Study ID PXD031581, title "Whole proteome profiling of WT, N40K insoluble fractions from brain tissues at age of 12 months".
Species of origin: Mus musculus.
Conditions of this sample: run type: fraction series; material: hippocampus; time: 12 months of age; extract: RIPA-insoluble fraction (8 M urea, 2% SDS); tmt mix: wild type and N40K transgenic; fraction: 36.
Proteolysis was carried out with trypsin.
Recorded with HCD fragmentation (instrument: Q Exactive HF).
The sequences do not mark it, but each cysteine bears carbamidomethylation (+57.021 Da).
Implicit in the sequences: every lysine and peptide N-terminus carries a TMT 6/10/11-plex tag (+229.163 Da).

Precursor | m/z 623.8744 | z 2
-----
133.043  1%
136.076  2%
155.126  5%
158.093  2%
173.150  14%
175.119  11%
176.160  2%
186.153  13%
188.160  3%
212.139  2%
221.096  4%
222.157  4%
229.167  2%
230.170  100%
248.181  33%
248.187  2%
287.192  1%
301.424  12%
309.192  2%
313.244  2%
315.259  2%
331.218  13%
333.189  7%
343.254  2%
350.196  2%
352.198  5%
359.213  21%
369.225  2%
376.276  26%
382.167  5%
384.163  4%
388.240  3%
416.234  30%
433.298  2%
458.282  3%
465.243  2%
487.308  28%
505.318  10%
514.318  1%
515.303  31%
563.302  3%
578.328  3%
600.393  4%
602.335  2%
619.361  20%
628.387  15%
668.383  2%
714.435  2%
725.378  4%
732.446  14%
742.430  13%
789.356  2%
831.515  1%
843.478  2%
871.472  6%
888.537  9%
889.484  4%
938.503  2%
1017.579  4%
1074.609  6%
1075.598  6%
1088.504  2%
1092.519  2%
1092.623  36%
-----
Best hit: EGVLNEK
Confidence: almost certain
Elemental formula: C49[13C]8H97N11[15N]2O17; Bond coverage: 6 of 6; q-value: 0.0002; Stretches of unproven order: none
Marked peaks: 230.170 [whole tag]; 331.218 [a1]; 359.213 [b1]; 376.276 [y1]; 388.240 [a2]; 416.234 [b2]; 487.308 [a3]; 505.318 [y2]; 515.303 [b3]; 600.393 [a4]; 602.335 [y3-NH3]; 619.361 [y3]; 628.387 [b4]; 714.435 [y4-H2O]; 732.446 [y4]; 742.430 [b5]; 831.515 [y5]; 843.478 [a6]; 871.472 [b6]; 888.537 [y6]